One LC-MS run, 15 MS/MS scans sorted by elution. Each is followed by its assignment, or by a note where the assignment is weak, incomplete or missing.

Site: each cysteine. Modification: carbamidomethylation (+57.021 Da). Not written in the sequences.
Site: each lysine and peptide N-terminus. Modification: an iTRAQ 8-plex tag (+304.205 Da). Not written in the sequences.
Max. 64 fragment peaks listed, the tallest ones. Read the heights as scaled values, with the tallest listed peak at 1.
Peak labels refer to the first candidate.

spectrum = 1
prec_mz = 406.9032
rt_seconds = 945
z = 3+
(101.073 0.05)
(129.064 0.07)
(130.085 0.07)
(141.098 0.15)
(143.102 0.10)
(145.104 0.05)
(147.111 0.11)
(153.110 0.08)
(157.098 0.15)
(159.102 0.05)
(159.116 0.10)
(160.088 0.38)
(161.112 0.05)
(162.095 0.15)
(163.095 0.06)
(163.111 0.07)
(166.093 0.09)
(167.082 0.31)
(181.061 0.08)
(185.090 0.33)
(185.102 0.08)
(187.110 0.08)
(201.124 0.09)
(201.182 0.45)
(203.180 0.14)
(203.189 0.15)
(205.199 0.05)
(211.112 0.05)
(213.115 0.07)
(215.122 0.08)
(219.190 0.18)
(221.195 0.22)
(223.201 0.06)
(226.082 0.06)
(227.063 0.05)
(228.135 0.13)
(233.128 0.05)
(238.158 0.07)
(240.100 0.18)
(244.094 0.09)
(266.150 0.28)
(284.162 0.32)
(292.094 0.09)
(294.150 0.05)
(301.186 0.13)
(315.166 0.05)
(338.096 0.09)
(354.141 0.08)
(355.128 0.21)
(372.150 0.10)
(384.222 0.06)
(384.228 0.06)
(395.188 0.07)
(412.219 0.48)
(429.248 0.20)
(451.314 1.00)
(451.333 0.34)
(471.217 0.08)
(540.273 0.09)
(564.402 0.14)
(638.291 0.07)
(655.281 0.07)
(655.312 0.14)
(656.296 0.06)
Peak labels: none made
Proposed sequence: no reliable match

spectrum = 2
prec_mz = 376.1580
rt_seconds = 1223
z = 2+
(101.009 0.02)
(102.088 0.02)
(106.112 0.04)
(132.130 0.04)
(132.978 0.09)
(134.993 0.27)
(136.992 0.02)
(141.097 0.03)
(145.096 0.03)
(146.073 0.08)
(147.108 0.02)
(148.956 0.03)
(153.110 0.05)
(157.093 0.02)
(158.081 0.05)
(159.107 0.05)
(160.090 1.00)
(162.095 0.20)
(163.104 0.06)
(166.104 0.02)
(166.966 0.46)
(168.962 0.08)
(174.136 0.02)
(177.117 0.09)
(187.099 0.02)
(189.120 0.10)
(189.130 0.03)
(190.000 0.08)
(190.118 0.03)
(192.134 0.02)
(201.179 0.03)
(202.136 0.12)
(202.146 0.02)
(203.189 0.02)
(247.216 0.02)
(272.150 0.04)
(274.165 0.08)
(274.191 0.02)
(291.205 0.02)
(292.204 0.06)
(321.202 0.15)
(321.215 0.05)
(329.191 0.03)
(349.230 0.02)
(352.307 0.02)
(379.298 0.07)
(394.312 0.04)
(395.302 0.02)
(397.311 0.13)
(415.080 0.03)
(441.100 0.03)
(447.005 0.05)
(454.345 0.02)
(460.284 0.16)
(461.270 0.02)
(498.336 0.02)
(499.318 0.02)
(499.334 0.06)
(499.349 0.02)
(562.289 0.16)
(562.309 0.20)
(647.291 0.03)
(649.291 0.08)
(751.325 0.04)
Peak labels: none made
Proposed sequence: unassigned

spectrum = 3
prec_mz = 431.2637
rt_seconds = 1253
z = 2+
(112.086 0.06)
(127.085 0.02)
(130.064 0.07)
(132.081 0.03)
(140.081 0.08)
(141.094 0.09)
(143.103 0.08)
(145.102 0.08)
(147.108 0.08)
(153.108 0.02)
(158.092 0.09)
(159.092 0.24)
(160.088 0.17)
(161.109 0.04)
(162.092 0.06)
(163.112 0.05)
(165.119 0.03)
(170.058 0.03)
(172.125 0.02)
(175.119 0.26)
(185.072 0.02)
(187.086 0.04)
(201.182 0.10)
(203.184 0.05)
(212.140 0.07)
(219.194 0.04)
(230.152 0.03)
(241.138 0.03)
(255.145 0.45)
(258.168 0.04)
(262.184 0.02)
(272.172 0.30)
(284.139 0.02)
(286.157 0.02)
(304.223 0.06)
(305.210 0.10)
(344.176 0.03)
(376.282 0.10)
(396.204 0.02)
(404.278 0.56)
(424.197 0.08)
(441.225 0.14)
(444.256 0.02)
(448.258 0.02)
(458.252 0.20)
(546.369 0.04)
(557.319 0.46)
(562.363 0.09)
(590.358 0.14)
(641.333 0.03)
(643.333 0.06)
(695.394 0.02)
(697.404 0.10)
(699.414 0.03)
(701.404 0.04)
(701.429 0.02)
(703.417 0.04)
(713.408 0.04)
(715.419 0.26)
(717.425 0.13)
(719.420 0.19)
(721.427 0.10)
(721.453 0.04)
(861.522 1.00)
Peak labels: none made
Proposed sequence: none found

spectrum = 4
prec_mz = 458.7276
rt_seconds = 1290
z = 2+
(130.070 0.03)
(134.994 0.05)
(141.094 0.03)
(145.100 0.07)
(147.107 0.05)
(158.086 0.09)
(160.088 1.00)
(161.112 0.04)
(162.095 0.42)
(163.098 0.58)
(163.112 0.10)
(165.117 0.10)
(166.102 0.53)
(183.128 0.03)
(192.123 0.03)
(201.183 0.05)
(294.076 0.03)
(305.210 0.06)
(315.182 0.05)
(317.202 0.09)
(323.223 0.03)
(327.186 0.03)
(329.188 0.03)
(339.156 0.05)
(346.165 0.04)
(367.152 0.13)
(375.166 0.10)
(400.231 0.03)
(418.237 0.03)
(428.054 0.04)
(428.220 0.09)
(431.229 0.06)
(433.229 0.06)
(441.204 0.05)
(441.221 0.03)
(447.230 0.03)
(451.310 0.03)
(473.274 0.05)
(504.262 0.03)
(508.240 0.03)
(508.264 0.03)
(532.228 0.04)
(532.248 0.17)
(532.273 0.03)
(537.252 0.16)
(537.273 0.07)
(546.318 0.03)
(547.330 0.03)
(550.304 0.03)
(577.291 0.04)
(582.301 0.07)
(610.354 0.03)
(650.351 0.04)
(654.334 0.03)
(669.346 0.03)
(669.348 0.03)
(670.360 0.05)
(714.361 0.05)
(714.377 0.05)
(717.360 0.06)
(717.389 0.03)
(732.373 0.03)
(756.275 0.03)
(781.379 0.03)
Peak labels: none made
Proposed sequence: unassigned

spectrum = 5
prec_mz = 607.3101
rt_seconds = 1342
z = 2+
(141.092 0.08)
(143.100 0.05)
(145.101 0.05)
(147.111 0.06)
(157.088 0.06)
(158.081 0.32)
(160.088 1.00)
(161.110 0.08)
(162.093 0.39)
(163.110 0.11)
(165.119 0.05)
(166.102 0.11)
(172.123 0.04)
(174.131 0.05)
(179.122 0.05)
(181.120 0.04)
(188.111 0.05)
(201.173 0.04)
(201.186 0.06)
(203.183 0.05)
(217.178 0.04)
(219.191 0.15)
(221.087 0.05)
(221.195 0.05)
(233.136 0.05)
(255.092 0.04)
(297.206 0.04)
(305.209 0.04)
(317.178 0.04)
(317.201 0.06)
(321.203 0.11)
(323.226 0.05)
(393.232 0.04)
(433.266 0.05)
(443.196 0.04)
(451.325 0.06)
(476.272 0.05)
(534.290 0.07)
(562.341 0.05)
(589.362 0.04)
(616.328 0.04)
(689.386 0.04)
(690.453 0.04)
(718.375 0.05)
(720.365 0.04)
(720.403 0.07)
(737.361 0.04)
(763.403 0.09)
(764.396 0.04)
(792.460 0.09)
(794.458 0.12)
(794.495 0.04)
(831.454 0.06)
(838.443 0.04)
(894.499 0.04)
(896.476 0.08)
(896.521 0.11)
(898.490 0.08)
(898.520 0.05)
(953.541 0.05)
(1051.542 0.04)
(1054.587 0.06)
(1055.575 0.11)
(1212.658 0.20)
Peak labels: none made
Proposed sequence: no reliable match

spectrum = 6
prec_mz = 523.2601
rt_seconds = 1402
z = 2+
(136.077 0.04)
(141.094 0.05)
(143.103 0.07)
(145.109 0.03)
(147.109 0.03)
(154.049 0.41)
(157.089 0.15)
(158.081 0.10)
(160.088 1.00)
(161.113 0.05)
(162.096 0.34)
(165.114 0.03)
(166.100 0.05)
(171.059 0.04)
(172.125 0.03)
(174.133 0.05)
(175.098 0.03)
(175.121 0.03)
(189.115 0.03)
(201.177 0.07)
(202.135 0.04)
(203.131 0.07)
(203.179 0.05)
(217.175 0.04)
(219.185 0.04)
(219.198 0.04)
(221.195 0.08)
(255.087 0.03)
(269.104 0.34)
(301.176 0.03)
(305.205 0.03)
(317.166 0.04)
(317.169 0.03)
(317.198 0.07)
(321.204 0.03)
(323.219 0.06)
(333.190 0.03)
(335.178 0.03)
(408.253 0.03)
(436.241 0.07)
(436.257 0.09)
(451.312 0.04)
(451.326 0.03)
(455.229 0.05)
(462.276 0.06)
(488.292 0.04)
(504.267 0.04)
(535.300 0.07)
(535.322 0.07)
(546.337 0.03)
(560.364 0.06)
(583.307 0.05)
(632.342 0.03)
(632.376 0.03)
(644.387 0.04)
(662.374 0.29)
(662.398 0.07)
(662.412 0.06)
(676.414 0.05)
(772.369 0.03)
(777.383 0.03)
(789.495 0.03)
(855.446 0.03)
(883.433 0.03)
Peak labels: none made
Proposed sequence: no confident match

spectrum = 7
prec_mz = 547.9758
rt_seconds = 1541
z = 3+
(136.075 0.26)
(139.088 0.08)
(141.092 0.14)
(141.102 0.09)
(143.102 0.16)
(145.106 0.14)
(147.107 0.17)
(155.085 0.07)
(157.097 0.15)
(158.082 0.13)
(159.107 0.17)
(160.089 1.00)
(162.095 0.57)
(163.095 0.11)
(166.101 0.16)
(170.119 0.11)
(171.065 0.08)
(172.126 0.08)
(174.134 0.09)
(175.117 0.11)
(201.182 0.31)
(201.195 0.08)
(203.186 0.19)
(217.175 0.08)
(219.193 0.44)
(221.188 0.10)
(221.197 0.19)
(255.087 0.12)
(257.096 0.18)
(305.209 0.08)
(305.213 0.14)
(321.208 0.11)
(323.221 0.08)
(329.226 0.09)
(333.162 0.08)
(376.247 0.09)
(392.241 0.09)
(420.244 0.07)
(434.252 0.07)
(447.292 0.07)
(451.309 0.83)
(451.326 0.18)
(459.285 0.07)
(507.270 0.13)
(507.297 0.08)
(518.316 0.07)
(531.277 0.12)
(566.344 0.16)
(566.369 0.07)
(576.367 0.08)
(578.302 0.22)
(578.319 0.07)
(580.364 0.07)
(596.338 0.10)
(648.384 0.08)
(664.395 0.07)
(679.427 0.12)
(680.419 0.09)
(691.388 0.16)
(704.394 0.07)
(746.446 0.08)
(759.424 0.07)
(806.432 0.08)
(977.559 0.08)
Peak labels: y1 (451.326), y2 (566.344), y3 (679.427), b1 (392.241), b2 (507.270), b3 (578.302), b4 (691.388), intact tag (305.213)
Proposed sequence: SDALNSAIDK [good, 90%]
Chemical formula: C56[13C]14H120N18[15N]2O24 | Explained intensity: 12%

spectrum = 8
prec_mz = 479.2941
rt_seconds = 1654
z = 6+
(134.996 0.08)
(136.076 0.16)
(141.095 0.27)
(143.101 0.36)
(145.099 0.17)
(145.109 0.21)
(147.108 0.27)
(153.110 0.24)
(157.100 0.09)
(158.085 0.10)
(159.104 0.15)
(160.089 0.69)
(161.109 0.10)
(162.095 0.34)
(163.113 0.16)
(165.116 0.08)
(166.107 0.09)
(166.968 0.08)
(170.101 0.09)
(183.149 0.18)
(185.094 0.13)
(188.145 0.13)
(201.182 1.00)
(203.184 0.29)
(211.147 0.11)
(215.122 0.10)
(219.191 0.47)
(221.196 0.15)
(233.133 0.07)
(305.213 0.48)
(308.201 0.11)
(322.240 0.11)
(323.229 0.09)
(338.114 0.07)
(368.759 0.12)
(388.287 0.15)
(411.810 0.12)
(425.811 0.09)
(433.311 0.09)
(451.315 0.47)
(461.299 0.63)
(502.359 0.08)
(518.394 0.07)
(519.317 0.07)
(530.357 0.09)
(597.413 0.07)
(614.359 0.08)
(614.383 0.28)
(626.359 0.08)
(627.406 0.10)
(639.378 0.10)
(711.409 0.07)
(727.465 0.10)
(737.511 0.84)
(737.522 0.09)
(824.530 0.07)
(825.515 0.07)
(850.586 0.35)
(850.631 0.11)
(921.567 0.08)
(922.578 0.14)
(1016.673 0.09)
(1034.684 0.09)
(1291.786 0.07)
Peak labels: none made
Proposed sequence: unassigned

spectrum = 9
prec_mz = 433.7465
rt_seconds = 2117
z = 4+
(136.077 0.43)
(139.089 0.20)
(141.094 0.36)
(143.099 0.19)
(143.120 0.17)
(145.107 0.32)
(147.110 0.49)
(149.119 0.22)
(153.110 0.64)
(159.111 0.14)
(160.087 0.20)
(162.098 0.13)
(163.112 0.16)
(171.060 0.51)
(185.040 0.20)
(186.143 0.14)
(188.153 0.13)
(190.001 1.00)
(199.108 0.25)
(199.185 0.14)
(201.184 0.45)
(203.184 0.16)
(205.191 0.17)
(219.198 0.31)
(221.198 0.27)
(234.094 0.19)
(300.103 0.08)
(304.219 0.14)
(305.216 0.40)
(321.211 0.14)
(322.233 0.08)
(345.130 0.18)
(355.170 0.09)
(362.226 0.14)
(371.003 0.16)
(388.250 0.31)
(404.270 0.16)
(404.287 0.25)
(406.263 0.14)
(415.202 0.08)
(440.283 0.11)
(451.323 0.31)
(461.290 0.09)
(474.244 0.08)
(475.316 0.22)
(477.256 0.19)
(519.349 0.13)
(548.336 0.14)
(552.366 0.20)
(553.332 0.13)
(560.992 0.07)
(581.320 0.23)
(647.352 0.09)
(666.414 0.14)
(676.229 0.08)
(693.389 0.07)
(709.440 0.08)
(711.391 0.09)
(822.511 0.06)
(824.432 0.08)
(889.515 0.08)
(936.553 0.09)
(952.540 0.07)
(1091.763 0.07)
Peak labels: none made
Proposed sequence: unidentified

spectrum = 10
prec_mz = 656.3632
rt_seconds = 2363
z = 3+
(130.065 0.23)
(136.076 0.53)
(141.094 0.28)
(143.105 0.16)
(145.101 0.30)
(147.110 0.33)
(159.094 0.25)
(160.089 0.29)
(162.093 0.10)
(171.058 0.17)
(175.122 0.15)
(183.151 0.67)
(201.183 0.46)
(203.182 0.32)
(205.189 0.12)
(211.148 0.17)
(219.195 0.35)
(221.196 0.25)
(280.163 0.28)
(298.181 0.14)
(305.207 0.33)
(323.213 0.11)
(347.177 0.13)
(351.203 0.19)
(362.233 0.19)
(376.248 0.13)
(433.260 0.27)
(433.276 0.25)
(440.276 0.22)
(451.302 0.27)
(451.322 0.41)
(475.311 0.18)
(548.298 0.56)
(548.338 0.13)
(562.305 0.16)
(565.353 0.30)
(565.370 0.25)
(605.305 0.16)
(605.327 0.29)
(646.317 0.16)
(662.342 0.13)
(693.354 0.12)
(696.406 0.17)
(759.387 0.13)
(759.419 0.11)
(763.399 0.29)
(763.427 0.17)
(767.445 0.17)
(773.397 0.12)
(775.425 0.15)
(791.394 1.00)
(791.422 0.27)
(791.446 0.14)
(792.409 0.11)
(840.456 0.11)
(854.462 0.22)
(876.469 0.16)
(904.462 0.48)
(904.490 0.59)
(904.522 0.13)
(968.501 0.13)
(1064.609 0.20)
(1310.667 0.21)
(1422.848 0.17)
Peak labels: y1 (451.322), y2 (565.353), y3 (696.406), y4 (767.445), y5 (854.462), y7 (1064.609), b1 (433.276), y2-NH3 (548.338), y11-NH3^2+ (759.419), b4-NH3 (773.397), imm(W) (159.094)
Proposed sequence: QNGWLPISAMNK [fair, 80%]; alternatively anything else [speculative, 20%]

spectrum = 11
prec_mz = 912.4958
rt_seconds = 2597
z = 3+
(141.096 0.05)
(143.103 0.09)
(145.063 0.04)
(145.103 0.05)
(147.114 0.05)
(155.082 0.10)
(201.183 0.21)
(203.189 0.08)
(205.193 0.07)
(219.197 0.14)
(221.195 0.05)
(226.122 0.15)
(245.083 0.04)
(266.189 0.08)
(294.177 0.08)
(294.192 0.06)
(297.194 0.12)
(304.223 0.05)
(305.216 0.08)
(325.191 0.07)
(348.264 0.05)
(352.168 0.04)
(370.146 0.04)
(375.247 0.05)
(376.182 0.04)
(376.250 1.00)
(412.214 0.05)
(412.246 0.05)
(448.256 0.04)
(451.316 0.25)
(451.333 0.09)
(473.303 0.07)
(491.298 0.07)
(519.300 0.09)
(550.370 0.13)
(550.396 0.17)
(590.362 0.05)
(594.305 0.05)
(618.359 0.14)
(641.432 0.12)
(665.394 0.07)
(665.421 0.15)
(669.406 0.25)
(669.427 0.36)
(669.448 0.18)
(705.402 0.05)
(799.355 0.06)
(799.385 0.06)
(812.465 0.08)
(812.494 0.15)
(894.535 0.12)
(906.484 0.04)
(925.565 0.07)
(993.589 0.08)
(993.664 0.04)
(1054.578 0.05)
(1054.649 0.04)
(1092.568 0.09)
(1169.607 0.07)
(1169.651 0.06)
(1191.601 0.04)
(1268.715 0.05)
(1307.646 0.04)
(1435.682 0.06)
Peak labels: y1 (451.316), y2 (550.396), y3 (665.421), y4 (812.494), y5 (925.565), y7 (1169.651), y8 (1268.715), b1 (376.250), b2 (473.303), b4 (669.427), b7 (894.535), b8 (993.589), y6-NH3^2+ (519.300), a4 (641.432), parent-H2O^3+ (906.484), int. PG (155.082), int. PPVPG (448.256), intact tag (305.216)
Proposed sequence: APPVPGAVSGGSGEVDELFDVK [firm, 99%]
Chemical formula: C108[13C]14H195N29[15N]2O39 | Explained intensity: 46%

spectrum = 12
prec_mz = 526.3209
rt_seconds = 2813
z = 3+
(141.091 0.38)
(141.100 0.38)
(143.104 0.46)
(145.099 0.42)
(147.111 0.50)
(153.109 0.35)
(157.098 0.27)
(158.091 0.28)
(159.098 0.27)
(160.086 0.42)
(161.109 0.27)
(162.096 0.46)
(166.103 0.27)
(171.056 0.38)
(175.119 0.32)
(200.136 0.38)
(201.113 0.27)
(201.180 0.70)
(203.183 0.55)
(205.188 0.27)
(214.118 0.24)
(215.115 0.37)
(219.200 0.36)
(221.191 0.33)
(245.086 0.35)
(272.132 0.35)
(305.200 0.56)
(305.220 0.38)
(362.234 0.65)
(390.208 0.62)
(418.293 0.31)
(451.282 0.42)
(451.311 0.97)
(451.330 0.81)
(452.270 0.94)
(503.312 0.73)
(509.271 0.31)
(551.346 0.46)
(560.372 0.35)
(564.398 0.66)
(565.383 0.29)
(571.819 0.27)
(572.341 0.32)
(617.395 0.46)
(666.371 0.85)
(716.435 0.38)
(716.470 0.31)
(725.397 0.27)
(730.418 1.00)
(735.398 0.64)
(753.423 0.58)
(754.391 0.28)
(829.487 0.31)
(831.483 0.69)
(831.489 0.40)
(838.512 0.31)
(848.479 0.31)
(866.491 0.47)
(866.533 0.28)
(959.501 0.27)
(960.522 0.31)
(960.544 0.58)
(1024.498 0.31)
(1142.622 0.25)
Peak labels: y1 (451.311), y2 (564.398), b1 (452.270), b2 (551.346), b3 (666.371), b5 (866.491), b4-H2O (735.398), b5-H2O (848.479)
Proposed sequence: FVDSLFLK [good, 95%]
Chemical formula: C62[13C]14H121N15[15N]2O18 | Explained intensity: 19%

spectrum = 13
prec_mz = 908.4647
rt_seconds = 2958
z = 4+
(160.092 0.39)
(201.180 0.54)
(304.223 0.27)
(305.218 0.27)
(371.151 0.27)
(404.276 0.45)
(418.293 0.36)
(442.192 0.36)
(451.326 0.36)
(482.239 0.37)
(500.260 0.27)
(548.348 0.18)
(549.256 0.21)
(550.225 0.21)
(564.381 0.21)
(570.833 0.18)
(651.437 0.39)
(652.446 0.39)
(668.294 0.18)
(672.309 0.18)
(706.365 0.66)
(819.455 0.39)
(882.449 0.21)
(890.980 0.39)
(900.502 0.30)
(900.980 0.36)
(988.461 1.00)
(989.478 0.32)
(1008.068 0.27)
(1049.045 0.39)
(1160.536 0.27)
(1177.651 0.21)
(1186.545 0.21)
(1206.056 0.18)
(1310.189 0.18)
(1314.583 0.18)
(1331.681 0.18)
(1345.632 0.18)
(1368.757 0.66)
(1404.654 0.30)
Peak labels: none made
Proposed sequence: not identified

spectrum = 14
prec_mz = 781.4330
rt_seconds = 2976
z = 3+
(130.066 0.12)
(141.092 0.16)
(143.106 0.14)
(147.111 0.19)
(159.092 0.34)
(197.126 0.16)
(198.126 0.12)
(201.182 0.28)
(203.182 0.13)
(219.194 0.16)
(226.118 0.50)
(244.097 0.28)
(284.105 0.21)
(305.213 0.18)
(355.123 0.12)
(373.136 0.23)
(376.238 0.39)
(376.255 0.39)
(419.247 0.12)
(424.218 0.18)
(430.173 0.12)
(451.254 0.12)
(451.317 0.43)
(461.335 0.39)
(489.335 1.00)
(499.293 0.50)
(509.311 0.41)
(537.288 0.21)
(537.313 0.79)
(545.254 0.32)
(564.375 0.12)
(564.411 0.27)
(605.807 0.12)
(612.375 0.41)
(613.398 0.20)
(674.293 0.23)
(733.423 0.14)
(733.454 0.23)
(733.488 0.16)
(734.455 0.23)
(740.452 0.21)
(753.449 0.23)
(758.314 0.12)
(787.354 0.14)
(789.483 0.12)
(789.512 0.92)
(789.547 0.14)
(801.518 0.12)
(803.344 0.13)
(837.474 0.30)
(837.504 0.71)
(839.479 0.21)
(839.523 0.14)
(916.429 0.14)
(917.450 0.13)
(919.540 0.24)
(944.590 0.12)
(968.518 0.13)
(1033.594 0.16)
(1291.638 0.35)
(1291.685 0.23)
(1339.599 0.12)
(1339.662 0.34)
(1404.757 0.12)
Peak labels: none made
Proposed sequence: unknown

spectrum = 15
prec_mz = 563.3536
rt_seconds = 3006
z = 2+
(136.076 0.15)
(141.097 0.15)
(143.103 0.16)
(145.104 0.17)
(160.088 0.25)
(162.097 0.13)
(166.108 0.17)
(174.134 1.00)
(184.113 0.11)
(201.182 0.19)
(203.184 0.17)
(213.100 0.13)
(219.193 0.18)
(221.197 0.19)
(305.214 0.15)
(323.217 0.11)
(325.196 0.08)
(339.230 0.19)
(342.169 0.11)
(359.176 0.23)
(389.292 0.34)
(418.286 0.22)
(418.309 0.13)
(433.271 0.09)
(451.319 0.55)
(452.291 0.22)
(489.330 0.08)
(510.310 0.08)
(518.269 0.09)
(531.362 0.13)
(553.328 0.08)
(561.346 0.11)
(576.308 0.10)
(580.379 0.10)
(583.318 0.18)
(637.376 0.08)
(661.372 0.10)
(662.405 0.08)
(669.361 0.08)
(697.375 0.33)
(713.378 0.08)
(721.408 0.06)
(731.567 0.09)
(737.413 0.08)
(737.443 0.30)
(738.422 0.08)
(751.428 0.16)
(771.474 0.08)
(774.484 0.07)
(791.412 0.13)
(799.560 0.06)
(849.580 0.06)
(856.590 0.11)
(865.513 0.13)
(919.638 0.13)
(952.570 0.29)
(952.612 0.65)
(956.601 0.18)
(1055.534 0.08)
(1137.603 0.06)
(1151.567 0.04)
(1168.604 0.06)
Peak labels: none made
Proposed sequence: no peptide assigned

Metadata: organism=Mus musculus. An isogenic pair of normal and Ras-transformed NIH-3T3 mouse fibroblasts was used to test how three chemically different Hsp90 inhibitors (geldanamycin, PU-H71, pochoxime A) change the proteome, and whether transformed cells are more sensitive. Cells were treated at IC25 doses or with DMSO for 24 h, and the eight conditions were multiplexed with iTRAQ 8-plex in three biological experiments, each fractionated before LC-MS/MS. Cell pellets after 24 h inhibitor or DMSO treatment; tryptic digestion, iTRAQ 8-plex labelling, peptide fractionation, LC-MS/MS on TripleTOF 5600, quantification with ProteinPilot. Experimental condition: material: cultured fibroblast cells; time: 24 h treatment; medium: DMEM with 10% fetal bovine serum; mixed in run: normal NIH-3T3 and Ras-transformed NIH-3T3 cells treated with vehicle (DMSO), geldanamycin, PU-H71 or pochoxime A. The sample was digested using trypsin. Recorded on TripleTOF 5600.